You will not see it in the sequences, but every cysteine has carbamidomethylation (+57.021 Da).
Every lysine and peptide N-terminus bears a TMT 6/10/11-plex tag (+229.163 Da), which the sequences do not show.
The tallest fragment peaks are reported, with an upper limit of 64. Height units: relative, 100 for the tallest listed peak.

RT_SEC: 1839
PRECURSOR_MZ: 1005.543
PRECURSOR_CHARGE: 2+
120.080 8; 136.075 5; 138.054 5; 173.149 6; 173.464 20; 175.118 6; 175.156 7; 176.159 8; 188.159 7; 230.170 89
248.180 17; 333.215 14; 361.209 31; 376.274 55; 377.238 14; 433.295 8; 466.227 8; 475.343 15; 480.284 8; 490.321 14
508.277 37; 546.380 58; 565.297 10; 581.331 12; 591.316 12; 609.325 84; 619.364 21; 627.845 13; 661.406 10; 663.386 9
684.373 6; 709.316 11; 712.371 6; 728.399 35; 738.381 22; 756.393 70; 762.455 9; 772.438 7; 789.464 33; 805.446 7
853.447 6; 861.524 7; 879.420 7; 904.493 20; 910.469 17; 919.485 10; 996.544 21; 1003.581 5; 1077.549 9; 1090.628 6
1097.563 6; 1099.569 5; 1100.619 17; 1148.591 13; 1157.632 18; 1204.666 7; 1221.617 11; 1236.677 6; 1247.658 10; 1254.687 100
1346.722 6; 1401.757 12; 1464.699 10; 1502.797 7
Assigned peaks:
m/z 120.080: imm(F)
m/z 230.170: tag ion
m/z 333.215: a1
m/z 361.209: b1
m/z 376.274: y1
m/z 466.227: internal PGPVD
m/z 475.343: y2
m/z 480.284: a2
m/z 508.277: b2
m/z 546.380: y3
m/z 581.331: a3
m/z 591.316: b3-18
m/z 609.325: b3
m/z 627.845: y10(2+)
m/z 661.406: y4
m/z 728.399: a4
m/z 738.381: b4-18
m/z 756.393: b4
m/z 772.438: y5-17
m/z 789.464: y5
m/z 853.447: b5
m/z 904.493: y6
m/z 910.469: b6
m/z 996.544: precursor-18(2+)
m/z 1100.619: y8
m/z 1157.632: y9
m/z 1221.617: b9
m/z 1236.677: y10-18
m/z 1254.687: y10
m/z 1401.757: y11
m/z 1464.699: b11
m/z 1502.797: y12
Leading candidate: MFTFPGPVDQDAVK - 99%
Modified residues: only the fixed ones; Bonds covered: 12 of 13; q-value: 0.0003; Protein: Putative heat shock protein (CTHT_0042100, G0SAF6); Taxon: Chaetomium thermophilum; Stretches of unproven order: P7-V8

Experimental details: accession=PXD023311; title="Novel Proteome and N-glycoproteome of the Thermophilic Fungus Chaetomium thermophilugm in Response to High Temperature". The sample was prepared from Thermochaetoides thermophila. Recorded for this sample: strain: CGMCC 3.17990; material: mycelium; medium: CCM medium; time: 3 days growth; temperature: 30, 50 and 55 °C mixed in one TMT set; fraction: 8. Proteins were proteolysed with trypsin. The measurements used Q Exactive Plus as the mass spectrometer and HCD for fragmentation.